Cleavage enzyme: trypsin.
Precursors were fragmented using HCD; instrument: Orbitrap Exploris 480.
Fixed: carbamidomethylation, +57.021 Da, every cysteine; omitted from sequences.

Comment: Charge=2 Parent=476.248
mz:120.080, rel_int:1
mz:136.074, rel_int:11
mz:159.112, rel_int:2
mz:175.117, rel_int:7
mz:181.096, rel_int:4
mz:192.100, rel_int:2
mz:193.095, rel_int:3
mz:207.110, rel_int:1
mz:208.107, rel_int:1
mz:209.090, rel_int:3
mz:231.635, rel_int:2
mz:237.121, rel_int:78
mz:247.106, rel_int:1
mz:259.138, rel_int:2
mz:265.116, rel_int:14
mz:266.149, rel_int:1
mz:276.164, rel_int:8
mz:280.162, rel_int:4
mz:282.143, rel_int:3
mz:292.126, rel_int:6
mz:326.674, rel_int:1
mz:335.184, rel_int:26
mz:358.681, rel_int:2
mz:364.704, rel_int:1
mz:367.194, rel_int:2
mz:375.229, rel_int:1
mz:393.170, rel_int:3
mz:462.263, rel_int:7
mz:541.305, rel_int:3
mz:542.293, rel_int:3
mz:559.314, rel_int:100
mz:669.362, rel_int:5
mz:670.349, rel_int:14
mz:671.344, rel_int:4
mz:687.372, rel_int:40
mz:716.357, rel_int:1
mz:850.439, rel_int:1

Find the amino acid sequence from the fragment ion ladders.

For the precursor at m/z 476.248 in charge state 2+, the neutral mass is 950.481 Da.

y ions in order from the C-terminus, measured from water plus a proton (19.018):
y1 175.117: +156.099 = R
y2 276.164: +101.047 = T
y3 375.229: +99.065 = V
y4 462.263: +87.034 = S
y5 559.314: +97.051 = P
y6 687.372: +128.058 = Q
y7 850.439: +163.067 = Y
Between the last y ion and the whole peptide (MH+): 101.05 = T

b series read N-terminus first; origin at a proton (1.007):
b2 265.116: +264.109 = possibly T + Y
b3 393.170: +128.054 = Q

With a calculated mass of 950.482 Da, TYQPSVTR is the matched peptide.

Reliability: high, 99%
Fragment assignments: imm(Y) = 136.074, y1 = 175.117, y4 2+ = 231.635, a2 = 237.121, b2-H2O = 247.106, y2-NH3 = 259.138, b2 = 265.116, y2 = 276.164, y5 2+ = 280.162, internal YQ = 292.126, y6-H2O 2+ = 335.184, y3 = 375.229, b3 = 393.170, y4 = 462.263, y5-H2O = 541.305, y5-NH3 = 542.293, y5 = 559.314, y6-H2O = 669.362, y6-NH3 = 670.349, y6 = 687.372, y7 = 850.439